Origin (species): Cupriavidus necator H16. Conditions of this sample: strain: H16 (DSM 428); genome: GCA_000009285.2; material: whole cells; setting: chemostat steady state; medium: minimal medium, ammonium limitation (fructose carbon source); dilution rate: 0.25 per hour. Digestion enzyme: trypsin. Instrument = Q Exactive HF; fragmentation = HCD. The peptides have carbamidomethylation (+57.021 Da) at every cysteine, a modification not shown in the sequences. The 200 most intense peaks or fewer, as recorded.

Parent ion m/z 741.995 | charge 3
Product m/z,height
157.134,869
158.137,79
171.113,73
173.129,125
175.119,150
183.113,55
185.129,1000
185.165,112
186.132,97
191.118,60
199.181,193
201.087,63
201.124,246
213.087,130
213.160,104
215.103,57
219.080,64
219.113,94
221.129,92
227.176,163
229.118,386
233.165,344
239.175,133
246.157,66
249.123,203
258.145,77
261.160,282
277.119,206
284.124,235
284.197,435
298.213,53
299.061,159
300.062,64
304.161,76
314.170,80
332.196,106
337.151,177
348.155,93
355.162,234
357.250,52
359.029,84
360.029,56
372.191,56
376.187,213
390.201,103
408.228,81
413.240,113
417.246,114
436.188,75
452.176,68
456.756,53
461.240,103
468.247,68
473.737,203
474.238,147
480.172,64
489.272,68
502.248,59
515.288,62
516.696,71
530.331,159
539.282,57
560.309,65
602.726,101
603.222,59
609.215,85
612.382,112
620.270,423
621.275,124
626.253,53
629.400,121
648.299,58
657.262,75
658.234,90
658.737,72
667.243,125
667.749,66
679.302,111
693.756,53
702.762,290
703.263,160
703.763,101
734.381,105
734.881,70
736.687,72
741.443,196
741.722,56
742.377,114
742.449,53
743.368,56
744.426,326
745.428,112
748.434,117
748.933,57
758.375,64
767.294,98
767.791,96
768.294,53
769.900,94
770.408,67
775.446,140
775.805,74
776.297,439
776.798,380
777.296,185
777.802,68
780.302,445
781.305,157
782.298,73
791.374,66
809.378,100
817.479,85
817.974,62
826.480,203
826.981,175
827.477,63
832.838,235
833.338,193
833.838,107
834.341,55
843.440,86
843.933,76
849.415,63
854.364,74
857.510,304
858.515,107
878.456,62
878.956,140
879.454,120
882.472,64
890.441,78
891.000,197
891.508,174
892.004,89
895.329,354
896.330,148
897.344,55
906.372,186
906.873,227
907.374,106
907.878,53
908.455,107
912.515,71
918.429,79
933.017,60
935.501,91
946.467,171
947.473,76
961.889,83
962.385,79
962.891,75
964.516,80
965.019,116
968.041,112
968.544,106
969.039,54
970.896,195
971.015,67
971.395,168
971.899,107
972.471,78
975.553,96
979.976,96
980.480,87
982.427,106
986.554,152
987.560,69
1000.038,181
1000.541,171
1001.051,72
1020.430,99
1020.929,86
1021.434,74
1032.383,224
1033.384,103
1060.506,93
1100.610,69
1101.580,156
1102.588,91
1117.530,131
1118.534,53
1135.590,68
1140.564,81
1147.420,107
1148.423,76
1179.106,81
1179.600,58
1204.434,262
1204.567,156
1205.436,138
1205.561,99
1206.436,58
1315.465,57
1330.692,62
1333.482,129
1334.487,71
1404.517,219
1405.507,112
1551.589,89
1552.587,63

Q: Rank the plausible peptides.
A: ALVEFLFAEGN[Deamidated]HN[Deamidated]CPSCEK
Match probability: 99%

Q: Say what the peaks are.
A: 436.188 is y3; 620.270 is y5; 780.302 is y6; 895.329 is y7; 1032.383 is y8; 516.696 is y8^2+; 1147.420 is y9; 1204.434 is y10; 602.726 is y10^2+; 1333.482 is y11; 667.243 is y11^2+; 1404.517 is y12; 702.762 is y12^2+; 1551.589 is y13; 776.297 is y13^2+; 832.838 is y14^2+; 906.372 is y15^2+; 970.896 is y16^2+; 1020.430 is y17^2+; 185.129 is b2; 284.197 is b3; 413.240 is b4; 560.309 is b5; 258.145 is y2-18; 1315.465 is y11-18; 658.234 is y11-18^2+; 693.756 is y12-18^2+; 767.294 is y13-18^2+; 961.889 is y16-18^2+; 157.134 is a2; 332.196 is LFA internal; 348.155 is FAE internal; 372.191 is EFL-18 internal; 376.187 is VEF internal; 390.201 is EFL internal; 408.228 is FLF internal; 461.240 is LFAE internal; 489.272 is LVEF internal; 158.137 is a2 13C; 186.132 is b2 13C; 603.222 is y10^2+ 13C; 621.275 is y5 13C; 658.737 is y11-18^2+ 13C; 667.749 is y11^2+ 13C; 703.263 is y12^2+ 13C; 703.763 is y12^2+ 13C2; 767.791 is y13-18^2+ 13C; 768.294 is y13-18^2+ 13C2; 776.798 is y13^2+ 13C; 777.296 is y13^2+ 13C2; 777.802 is y13^2+ 13C3; 781.305 is y6 13C; 833.338 is y14^2+ 13C; 833.838 is y14^2+ 13C2; 834.341 is y14^2+ 13C3; 896.330 is y7 13C; 906.873 is y15^2+ 13C; 907.374 is y15^2+ 13C2; 907.878 is y15^2+ 13C3; 962.385 is y16-18^2+ 13C; 962.891 is y16-18^2+ 13C2; 971.395 is y16^2+ 13C; 971.899 is y16^2+ 13C2; 1020.929 is y17^2+ 13C; 1021.434 is y17^2+ 13C2; 1033.384 is y8 13C; 1148.423 is y9 13C; 1205.436 is y10 13C; 1206.436 is y10 13C2; 1334.487 is y11 13C; 1552.587 is y13 13C

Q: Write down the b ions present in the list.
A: b2, b3, b4 and b5.